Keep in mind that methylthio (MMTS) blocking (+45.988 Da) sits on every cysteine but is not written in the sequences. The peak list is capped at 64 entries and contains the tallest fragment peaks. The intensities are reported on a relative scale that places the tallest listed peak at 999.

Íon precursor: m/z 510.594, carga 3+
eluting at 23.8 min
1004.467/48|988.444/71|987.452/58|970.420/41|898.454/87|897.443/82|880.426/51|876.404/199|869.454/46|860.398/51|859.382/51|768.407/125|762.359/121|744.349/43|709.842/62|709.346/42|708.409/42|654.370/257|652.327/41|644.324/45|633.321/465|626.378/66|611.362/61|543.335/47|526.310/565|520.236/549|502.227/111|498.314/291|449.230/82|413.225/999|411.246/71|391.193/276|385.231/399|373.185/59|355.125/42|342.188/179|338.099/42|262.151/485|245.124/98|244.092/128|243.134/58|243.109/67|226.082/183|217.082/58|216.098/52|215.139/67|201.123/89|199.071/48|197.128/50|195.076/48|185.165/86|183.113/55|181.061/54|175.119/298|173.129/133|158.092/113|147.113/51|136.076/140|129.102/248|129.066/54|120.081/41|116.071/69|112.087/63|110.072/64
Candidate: RANALQNELEESR [firm]
Elemental formula: C61H104N22O24
Calculated monoisotopic mass: 1528.7594 Da
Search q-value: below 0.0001
Observed mass: 1528.760 Da
Order not fixed by the main ion series: R1-N3
Annotation:
1004.467/48 = y8|988.444/71 = none|987.452/58 = none|970.420/41 = none|898.454/87 = none|897.443/82 = none|880.426/51 = b8-17|876.404/199 = y7|869.454/46 = none|860.398/51 = none|859.382/51 = y7-17|768.407/125 = b7|762.359/121 = y6|744.349/43 = y6-18|709.842/62 = none|709.346/42 = none|708.409/42 = none|654.370/257 = b6|652.327/41 = none|644.324/45 = none|633.321/465 = y5|626.378/66 = none|611.362/61 = none|543.335/47 = none|526.310/565 = b5|520.236/549 = y4|502.227/111 = y4-18|498.314/291 = a5|449.230/82 = b8(2+)|413.225/999 = b4|411.246/71 = none|391.193/276 = y3|385.231/399 = a4|373.185/59 = y3-18|355.125/42 = none|342.188/179 = b3|338.099/42 = none|262.151/485 = y2|245.124/98 = y2-17|244.092/128 = int NE|243.134/58 = int EL|243.109/67 = int QN|226.082/183 = int NE-18|217.082/58 = int ES|216.098/52 = int NE-28|215.139/67 = int EL-28|201.123/89 = none|199.071/48 = int ES-18|197.128/50 = none|195.076/48 = none|185.165/86 = none|183.113/55 = none|181.061/54 = none|175.119/298 = y1|173.129/133 = none|158.092/113 = y1-17|147.113/51 = none|136.076/140 = none|129.102/248 = none|129.066/54 = none|120.081/41 = none|116.071/69 = none|112.087/63 = imm R-17|110.072/64 = none

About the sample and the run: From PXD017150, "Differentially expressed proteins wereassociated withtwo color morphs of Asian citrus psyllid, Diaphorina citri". Source species: Diaphorina citri. Cleavage enzyme: trypsin. Tandem mass spectra were obtained on Q Exactive.